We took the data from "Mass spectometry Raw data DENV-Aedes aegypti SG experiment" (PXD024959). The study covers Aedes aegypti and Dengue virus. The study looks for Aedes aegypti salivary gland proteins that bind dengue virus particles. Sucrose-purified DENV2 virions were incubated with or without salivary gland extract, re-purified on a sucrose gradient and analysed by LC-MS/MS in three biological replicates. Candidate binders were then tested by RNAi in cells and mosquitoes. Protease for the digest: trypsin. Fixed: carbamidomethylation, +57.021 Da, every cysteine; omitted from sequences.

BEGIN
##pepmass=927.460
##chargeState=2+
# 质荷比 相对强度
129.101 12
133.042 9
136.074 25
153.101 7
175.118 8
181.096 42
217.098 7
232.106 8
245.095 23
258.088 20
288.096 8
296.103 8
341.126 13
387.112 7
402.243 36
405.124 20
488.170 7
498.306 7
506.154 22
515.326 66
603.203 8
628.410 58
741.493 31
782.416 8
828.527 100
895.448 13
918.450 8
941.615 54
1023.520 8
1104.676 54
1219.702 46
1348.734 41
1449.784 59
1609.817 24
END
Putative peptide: M[Oxidation]PCTEDYLSLILNRL
Estimated confidence: moderate
Next best: MP[Oxidation]CTEDYLSLILNRL - very weak
The fragments leave the site open.
Protein match: Albumin (ALB, P02769); Protein positions: 469-483; Species: Bos taurus; Neutral mass: 1852.905 Da
Fragment annotation (best match): {"133.042": "immonium C(cam)", "136.074": "immonium Y", "181.096": "b(2)-CH4SO", "217.098": "a(2)", "245.095": "b(2)", "258.088": "internal PC", "341.126": "b(3)-CH4SO", "387.112": "b(3)-H2O", "402.243": "y(3)", "405.124": "b(3)", "498.306": "y(4)-NH3", "506.154": "internal CTED", "515.326": "y(4)", "603.203": "internal PCTED", "628.410": "y(5)", "741.493": "y(6)", "828.527": "y(7)", "918.450": "precursor-H2O++", "941.615": "y(8)", "1104.676": "y(9)", "1219.702": "y(10)", "1348.734": "y(11)", "1449.784": "y(12)", "1609.817": "y(13)"}